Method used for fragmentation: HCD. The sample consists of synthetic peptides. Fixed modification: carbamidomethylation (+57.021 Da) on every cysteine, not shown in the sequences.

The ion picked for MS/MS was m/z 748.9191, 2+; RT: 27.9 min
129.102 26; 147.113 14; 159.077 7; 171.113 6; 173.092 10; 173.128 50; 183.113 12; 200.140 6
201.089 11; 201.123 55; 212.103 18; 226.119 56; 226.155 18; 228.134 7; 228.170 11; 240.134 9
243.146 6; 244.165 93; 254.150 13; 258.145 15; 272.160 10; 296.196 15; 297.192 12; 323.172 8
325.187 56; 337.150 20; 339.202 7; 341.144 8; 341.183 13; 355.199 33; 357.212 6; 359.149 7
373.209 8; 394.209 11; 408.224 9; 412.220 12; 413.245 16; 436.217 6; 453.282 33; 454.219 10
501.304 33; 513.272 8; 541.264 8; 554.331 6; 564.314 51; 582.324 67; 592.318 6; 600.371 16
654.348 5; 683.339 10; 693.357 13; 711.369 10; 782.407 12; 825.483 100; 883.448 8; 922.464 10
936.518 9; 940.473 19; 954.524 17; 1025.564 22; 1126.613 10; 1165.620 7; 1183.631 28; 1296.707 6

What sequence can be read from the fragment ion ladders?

Taking the precursor at m/z 748.9191 with its charge of 2+, we get a neutral mass of 1495.824 Da.

y fragments, read from the C-terminus, starting with one water and one proton (19.018):
y1 147.113: +128.095 = K
y2 244.165: +97.052 = P
y3 373.209: +129.044 = E
y4 501.304: +128.095 = K
y5 600.371: +99.067 = V
y7 825.483: +225.112 = a gap (could be P + Q, in either order)
y8 954.524: +129.041 = E
y9 1025.564: +71.040 = A
y10 1126.613: +101.049 = T
y11 1183.631: +57.018 = G
y12 1296.707: +113.076 = L/I
Whole peptide (MH+) minus the last y ion: 200.12 = a gap (could be L/I + S, or T + V, in either order)

Sequence with mass gaps: {200.12}LGTAE{225.112}VKEPK. Read L as L or I.

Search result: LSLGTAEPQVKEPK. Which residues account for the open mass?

Gap 200.12 -> LS (200.116)
Gap 225.112 -> PQ (225.111)
The whole peptide comes to 1495.825 Da, against 1495.824 measured.

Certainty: very strong, 99%
Peak assignments: 147.11 [y1] | 244.17 [y2] | 373.21 [y3] | 501.30 [y4] | 600.37 [y5] | 825.48 [y7] | 413.25 [y7++] | 954.52 [y8] | 1025.56 [y9] | 1126.61 [y10] | 1183.63 [y11] | 592.32 [y11++] | 1296.71 [y12] | 201.12 [b2] | 129.10 [y1-H2O] | 226.16 [y2-H2O] | 355.20 [y3-H2O] | 936.52 [y8-H2O] | 1165.62 [y11-H2O] | 183.11 [b2-H2O] | 296.20 [b3-H2O] | 654.35 [b7-H2O] | 173.13 [a2] | 159.08 [internal-GT] | 171.11 [internal-LG] | 173.09 [internal-TA] | 200.14 [internal-QV-CO] | 226.12 [internal-PQ] | 228.13 [internal-QV] | 228.17 [internal-VK] | 240.13 [internal-KE-H2O] | 254.15 [internal-LGT-H2O] | 258.15 [internal-KE] | 272.16 [internal-LGT] | 325.19 [internal-PQV] | 339.20 [internal-VKE-H2O] | 357.21 [internal-VKE] | 453.28 [internal-PQVK] | 582.32 [internal-PQVKE]